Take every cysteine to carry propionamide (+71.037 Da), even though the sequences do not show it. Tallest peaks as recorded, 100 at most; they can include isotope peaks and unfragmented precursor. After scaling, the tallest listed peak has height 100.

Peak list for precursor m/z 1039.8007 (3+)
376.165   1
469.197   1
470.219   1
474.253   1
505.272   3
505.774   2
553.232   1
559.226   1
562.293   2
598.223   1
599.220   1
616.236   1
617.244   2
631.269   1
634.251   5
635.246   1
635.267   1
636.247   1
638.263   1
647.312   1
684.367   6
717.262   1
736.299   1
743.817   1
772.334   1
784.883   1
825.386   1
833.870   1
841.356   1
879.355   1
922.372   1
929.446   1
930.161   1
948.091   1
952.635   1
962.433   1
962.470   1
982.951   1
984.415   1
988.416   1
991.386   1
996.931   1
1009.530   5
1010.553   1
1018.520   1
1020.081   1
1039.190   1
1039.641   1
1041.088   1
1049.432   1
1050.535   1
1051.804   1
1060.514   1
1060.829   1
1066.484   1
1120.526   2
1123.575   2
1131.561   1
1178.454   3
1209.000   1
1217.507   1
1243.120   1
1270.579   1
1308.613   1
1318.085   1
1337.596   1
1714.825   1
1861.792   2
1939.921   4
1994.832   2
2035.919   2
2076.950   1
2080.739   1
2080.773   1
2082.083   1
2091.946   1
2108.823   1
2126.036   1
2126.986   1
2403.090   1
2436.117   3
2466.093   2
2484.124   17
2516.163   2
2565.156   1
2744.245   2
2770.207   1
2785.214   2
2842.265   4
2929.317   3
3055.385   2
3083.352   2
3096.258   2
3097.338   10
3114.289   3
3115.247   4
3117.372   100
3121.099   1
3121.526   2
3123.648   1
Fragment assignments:
ion	m/z
y6	684.367
y9 +PDL	1009.530
y9(2+)	505.272
y10 +N	1123.575
y10(2+)	562.293
y14	1714.825
y16 +PQ	1939.921
y17 +W	2126.036
y18(2+) +N	1120.526
y20 +PM[Oxidation]	2484.124
y23 +PGM[Oxidation]	2785.214
y24 +G	2842.265
y24(3+)	948.091
y25 +S	2929.317
b7	634.251
b11	1178.454
b17	1994.832
b18 +N	2108.823
y20-H2O	2466.093
b6-H2O	469.197
b7-H2O	616.236
prec	3117.372
PQFEE internal	631.269
y9(2+) M+1	505.774
Candidate: STSGPGM[Oxidation]PM[Oxidation]NWPQFEEWNPDLPHTTTK
Confidence: strong, 90%
Modified residues: oxidation on M7 and oxidation on M9 | Calculated mass: 3116.3644 Da | Bonds covered: 11 of 26 | Species: Homo sapiens | Observed mass: 3116.380 Da | Stretches of unproven order: S1-T2, P5-M7, P8-M9, P12-Q13, F14-W17, P19-L21, P22-K27

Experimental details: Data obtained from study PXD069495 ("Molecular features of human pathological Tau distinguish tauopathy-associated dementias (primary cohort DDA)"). The sample was sourced from Homo sapiens. Conditions of this sample: material: cerebral cortex; clinical group: Alzheimer disease; extract: sarkosyl-insoluble fraction. The proteins were cleaved with trypsin. The data come from timsTOF Pro.